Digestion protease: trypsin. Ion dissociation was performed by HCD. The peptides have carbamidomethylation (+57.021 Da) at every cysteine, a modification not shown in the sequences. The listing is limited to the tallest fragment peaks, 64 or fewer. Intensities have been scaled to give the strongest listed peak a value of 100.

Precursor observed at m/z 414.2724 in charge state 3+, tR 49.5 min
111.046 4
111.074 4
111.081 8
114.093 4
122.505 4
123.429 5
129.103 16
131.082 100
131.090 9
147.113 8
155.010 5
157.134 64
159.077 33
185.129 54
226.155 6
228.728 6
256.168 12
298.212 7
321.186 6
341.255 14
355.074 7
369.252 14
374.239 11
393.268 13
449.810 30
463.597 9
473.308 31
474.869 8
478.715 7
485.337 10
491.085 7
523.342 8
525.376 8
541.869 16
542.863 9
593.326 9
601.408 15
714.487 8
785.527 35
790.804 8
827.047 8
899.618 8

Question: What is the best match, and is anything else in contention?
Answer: SALALAIKVLNK [very high, 99%]

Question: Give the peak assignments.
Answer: 131.082 y2++; 157.134 internal AL-CO; 185.129 internal AL; 785.527 y7; 159.077 b2; 473.308 y4; 449.810 y8++; 541.869 y10++; 129.103 y1-H2O; 601.408 y5; 341.255 internal IKV; 369.252 internal ALAL; 393.268 y7++; 256.168 internal ALA; 374.239 y3; 714.487 y6; 147.113 y1; 298.212 internal LAL

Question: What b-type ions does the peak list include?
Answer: b2.

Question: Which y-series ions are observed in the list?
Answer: y1, y2, y3, y4, y5, y6, y7, y8 and y10.

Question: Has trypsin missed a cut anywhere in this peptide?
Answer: Uncut after K8; total 1.